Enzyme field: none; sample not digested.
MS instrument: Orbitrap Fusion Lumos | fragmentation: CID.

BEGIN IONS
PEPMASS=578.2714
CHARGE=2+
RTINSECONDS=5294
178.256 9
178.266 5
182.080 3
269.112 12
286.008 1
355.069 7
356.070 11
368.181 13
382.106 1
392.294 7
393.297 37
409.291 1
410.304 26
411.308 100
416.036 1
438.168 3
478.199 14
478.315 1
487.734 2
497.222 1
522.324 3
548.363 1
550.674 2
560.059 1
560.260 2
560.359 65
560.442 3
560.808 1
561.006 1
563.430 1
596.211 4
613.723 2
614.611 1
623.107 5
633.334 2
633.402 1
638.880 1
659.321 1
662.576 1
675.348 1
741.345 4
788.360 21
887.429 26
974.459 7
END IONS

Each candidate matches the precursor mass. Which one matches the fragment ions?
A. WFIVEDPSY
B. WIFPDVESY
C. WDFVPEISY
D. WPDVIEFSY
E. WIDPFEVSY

WIDPFEVSY, option E.

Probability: 99%
Peaks accounted for: y_1 = 182.080, y_2 = 269.112, y_3 = 368.181, y_4 = 497.222, y_6 = 741.345, b_5 = 659.321, b_6 = 788.360, b_7 = 887.429, b_8 = 974.459